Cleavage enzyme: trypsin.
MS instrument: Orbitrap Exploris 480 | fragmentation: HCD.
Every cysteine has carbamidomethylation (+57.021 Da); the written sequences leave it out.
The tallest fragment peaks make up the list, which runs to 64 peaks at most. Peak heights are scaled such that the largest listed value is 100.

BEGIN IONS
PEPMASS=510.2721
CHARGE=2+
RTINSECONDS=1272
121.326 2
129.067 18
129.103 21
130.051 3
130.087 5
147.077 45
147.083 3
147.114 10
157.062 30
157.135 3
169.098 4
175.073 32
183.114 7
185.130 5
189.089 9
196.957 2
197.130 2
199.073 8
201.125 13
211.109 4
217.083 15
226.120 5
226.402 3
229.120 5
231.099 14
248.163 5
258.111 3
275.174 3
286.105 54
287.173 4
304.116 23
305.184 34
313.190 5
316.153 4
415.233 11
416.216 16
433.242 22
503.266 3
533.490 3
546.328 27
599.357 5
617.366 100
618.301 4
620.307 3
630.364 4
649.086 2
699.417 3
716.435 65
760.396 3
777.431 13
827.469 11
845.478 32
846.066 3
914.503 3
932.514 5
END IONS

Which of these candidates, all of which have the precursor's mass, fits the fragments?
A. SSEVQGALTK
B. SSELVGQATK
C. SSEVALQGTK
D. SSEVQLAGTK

C (SSEVALQGTK). b and y ion matches: 8 for A, 7 for B, 11 for C and 9 for D.

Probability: 99%
Labelled peaks: y1-H2O at 129.103, y1-NH3 at 130.087, a2 at 147.077, y1 at 147.114, b2-H2O at 157.062, internal AL-CO at 157.135, b2 at 175.073, internal AL at 185.130, internal SE-CO at 189.089, internal SE-H2O at 199.073, internal EV-CO at 201.125, internal EV-H2O at 211.109, internal SE at 217.083, internal EV at 229.120, y2 at 248.163, b3-H2O at 286.105, y3-H2O at 287.173, b3 at 304.116, y3 at 305.184, internal ALQ at 313.190, internal SEV at 316.153, y4-H2O at 415.233, y4-NH3 at 416.216, y4 at 433.242, y5 at 546.328, y6-H2O at 599.357, y6 at 617.366, y7 at 716.435, y8-H2O at 827.469, y8 at 845.478, y9-H2O at 914.503, y9 at 932.514